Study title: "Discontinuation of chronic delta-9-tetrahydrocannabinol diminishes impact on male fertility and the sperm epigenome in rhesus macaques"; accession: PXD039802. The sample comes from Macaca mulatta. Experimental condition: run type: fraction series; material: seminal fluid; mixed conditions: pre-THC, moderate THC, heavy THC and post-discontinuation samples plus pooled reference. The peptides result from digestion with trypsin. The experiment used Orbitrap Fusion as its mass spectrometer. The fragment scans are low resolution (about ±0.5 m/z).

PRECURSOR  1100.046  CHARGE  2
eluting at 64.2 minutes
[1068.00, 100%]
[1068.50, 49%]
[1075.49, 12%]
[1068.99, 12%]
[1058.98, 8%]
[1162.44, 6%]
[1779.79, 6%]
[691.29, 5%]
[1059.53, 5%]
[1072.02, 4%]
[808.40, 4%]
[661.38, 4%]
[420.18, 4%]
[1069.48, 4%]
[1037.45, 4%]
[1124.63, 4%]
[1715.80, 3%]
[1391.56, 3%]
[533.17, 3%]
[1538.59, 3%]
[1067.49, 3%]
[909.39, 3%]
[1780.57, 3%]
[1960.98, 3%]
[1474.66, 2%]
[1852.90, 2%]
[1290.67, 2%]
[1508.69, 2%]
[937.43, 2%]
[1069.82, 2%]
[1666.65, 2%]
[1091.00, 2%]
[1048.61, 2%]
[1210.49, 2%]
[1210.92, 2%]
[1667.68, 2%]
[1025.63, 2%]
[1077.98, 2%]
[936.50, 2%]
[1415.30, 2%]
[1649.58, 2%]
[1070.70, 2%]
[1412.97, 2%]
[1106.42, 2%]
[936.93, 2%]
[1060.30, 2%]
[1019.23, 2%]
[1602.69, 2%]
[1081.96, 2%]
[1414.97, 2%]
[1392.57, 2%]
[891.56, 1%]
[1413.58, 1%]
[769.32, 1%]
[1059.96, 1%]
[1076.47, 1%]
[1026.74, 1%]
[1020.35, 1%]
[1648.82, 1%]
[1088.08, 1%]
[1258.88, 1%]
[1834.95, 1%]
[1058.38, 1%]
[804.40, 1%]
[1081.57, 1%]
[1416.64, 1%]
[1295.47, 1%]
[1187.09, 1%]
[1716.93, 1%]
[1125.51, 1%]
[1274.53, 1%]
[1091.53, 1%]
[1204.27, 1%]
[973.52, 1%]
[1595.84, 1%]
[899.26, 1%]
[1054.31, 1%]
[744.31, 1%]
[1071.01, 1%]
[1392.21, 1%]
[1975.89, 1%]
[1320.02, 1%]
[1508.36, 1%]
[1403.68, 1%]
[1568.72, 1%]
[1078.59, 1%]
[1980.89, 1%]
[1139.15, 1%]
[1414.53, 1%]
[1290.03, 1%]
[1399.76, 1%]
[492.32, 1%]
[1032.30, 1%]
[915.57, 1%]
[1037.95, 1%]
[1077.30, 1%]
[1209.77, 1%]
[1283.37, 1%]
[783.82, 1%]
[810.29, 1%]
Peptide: [TMTpro]-DIQM[Oxidation]TQSPSSLSASVGDR
ID confidence: very strong
Not ruled out: nothing close
Modifications: a TMTpro tag on the N-terminus and oxidation on M4 | Elemental formula: C83[13C]7H152N24[15N]2O35S | Calculated monoisotopic mass: 2198.0810 Da | Bonds covered: 8 of 17 | Stretches of unproven order: I2-Q3, P8-L11, S12-V15, G16-R18
Peak assignments: b1 420.18 | b3 661.38 | y7 691.29 | b4 808.40 | b5 909.39 | b6 1037.45 | y11 1075.49 | y11 iso1 1076.47 | precursor-H2O^2 1091.00 | b7 1124.63 | b7 iso1 1125.51 | y12 1162.44 | y14 1391.56 | b11 1508.69 | y15 1538.59 | y17 1779.79 | b15 1852.90